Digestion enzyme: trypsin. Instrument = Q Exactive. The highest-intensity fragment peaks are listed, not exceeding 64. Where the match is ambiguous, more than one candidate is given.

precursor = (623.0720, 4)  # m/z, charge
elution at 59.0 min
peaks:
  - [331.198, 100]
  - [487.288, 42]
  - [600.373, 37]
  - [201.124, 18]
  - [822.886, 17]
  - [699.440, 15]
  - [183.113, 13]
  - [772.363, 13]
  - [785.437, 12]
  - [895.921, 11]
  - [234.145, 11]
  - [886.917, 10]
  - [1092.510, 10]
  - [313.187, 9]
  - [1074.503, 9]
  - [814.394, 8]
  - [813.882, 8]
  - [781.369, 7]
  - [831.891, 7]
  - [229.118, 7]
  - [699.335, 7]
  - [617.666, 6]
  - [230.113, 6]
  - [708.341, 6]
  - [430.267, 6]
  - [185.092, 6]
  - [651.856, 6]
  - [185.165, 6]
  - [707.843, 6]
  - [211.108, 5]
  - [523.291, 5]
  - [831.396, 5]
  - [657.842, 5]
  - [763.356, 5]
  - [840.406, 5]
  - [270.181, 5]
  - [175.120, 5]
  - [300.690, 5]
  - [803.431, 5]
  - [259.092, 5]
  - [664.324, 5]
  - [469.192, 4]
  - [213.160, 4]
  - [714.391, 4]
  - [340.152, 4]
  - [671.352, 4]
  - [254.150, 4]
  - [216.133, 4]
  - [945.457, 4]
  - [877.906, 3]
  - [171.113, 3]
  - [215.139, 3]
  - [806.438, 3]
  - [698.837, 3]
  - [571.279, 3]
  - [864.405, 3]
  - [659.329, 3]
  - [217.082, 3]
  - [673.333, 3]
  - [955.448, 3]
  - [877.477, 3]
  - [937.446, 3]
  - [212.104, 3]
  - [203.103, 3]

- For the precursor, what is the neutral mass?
  2488.259 Da, from (m/z − 1.00728) × 4.

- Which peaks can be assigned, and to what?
  y(2) at 234.145; y(3) at 331.198; y(4) at 430.267; y(5) at 487.288; y(6) at 600.373; y(6)^2+ at 300.690; y(7) at 699.440; y(16)^2+ at 803.431; b(2) at 229.118; b(8) at 955.448; b(9) at 1092.510; b(12)^2+ at 673.333; b(14)^2+ at 781.369; b(15)^2+ at 831.891; b(16)^2+ at 895.921; b(17)^2+ at 945.457; y(2)-H2O at 216.133; y(3)-H2O at 313.187; b(2)-H2O at 211.108; b(3)-H2O at 340.152; b(4)-H2O at 469.192; b(8)-H2O at 937.446; b(9)-H2O at 1074.503; b(12)-H2O^2+ at 664.324; b(13)-H2O^2+ at 707.843; b(14)-H2O^2+ at 772.363; b(15)-H2O^2+ at 822.886; b(16)-H2O^2+ at 886.917; a(2) at 201.124; internal-IG at 171.113; internal-PS at 185.092; internal-VI-CO at 185.165; internal-TQ-H2O at 212.104; internal-VI at 213.160; internal-SE at 217.082; internal-TQ at 230.113; internal-PGV at 254.150; internal-EE at 259.092; internal-VIG at 270.181; b(13)-H2O^2+ iso1 at 708.341

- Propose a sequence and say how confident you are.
  EVEEFLHAHPGVSETQVIGVPSK, firm

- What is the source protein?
  AMP-binding enzyme (MXAN_1573, Q1DBZ8), residues 452 to 474.

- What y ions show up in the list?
  y2, y3, y4, y5, y6, y7 and y16.

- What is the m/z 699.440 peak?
  At m/z 699.440: y(7), corresponding to the last 7 residues (VIGVPSK), charge 1+.